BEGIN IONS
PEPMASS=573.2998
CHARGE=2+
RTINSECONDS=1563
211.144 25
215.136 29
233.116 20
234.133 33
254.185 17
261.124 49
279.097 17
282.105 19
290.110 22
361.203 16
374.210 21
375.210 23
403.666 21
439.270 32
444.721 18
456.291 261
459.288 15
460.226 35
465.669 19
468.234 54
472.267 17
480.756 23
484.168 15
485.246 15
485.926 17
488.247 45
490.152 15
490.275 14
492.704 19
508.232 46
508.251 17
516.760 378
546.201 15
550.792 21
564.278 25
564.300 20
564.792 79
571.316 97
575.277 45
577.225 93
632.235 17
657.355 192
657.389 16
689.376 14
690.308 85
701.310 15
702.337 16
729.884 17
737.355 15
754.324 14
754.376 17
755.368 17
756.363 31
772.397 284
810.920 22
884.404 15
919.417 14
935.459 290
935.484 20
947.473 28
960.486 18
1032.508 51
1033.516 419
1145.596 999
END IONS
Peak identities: y4 at 456.291, y5 at 571.316, y7 at 772.397, y8 at 935.459, y8^2+ at 468.234, y9 at 1032.508, y9^2+ at 516.760, b2 at 211.144, b3 at 374.210, b4 at 488.247, b5 at 575.277, b6 at 690.308, y4-NH3 at 439.270, y7-H2O at 754.376, y7-NH3 at 755.368, y9-NH3^2+ at 508.251, prec-H2O^2+ at 564.300, prec-NH3^2+ at 564.792, prec at 1145.596, PY internal at 261.124, PYNSD internal at 577.225
ID: LPYNSDPIAR 0.99
Elemental formula: C51H80N14O16
Bonds covered: 6 of 9
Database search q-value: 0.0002
Organism: Caulobacter vibrioides
Stretches of unproven order: P7-R10

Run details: Organism(s): Caulobacter vibrioides NA1000. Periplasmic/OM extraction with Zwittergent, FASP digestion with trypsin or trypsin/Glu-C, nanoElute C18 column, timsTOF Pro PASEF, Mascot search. The sample: strain: NA1000; medium: PYE. Proteins were digested with trypsin. The instrument used was timsTOF Pro.